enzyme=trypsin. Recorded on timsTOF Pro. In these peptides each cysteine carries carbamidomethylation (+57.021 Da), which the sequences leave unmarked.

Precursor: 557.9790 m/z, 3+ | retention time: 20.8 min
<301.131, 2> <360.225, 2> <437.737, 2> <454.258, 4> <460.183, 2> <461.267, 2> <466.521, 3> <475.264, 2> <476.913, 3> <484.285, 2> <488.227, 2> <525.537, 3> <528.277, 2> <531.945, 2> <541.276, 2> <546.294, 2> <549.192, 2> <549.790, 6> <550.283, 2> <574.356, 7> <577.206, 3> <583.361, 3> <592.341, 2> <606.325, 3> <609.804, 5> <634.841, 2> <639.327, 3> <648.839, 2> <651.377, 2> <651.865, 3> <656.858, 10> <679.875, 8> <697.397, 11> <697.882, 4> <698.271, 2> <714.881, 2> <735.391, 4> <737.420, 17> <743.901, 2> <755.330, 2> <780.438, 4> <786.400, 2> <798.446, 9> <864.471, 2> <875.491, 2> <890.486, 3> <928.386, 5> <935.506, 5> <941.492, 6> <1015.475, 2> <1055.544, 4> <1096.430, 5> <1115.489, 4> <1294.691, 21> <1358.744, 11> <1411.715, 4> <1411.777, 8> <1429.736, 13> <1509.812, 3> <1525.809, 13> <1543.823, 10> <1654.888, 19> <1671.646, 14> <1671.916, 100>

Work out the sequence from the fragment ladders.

With a charge of 3+, the precursor at m/z 557.9790 amounts to 1670.915 Da as a neutral molecule.

The y series goes from the C-terminus, and its starting value is water plus a proton (19.018):
y? 360.225: +341.207 = unidentified residues
y? 461.267: +101.042 = T
y? 574.356: +113.089 = L/I
y? 737.420: +163.064 = Y
y? 1358.744: +621.324 = unidentified residues
y? 1543.823: +185.079 = a gap (could be A + N, or G + Q, in either order)
Step from the final y ion to the whole peptide (MH+): 128.10 = K

b-ion series, N-terminus onward, starting at 1.007 (a proton):
b? 484.285: +483.278 = unidentified residues
b? 583.361: +99.076 = V
b? 697.397: +114.036 = N
b? 798.446: +101.049 = T
b? 935.506: +137.060 = H
b? 1411.777: +476.271 = unidentified residues
b? 1525.809: +114.032 = N
From the final b ion to the whole peptide (MH+ minus water): 128.10 = K

Joining the ladders at b 484.285 and y 1358.744: 170.10 = a gap (could be A + V, or G + L/I, in either order)
Joining the ladders at b 1411.777 and y 360.225: 99.07 = V

Combined: K[185.079][170.10]VNTHYLTVNK. These steps give only the mass of each gap. Read L as L or I.

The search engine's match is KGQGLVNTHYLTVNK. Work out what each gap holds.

GQ weighs 185.080, for the gap of 185.079.
GL weighs 170.106, for the gap of 170.10.
Its calculated mass is 1670.910 Da, and the precursor gives 1670.915.

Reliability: almost certain, 99%
Peaks accounted for: [(301.131, "internal HY"), (360.225, "y3"), (437.737, "y7++"), (461.267, "y4"), (484.285, "b5"), (541.276, "b10-NH3++"), (549.790, "b10++"), (574.356, "y5"), (583.361, "b6"), (606.325, "b11++"), (651.377, "y11++"), (656.858, "b12++"), (679.875, "y12++"), (697.397, "b7"), (697.882, "b13-NH3++"), (735.391, "y13-NH3++"), (737.420, "y6"), (743.901, "y13++"), (780.438, "b8-H2O"), (798.446, "b8"), (935.506, "b9"), (1294.691, "b12-H2O"), (1358.744, "y12"), (1411.777, "b13"), (1525.809, "b14"), (1543.823, "y14"), (1671.916, "precursor")]